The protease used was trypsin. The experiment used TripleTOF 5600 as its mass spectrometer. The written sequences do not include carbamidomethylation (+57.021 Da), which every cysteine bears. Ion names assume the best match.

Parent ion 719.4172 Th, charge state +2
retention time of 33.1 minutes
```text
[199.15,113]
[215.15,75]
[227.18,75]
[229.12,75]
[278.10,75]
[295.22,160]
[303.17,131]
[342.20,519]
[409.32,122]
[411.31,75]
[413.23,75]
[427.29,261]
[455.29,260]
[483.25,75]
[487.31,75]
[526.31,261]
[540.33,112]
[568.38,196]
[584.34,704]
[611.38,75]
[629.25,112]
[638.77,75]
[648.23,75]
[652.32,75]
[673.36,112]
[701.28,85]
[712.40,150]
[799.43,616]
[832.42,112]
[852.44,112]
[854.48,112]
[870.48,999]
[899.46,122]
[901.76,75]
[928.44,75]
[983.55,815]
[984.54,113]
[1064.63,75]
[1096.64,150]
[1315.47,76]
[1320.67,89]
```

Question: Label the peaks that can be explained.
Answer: 227.18: LL internal, 229.12: b2, 303.17: y2, 342.20: b3, 427.29: a4, 455.29: b4, 487.31: y4, 540.33: y10-NH3^2+, 568.38: b5, 584.34: y5, 712.40: y6, 799.43: y7, 852.44: y8-H2O, 854.48: b8, 870.48: y8, 983.55: y9, 1064.63: b10, 1096.64: y10

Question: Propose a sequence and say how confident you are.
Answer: IDLLLASQPLAQR [99%]

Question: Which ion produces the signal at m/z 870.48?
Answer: m/z 870.48, ion y8, the last 8 residues (ASQPLAQR), charge 1+.

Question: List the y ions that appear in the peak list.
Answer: y2, y4, y5, y6, y7, y8, y9 and y10.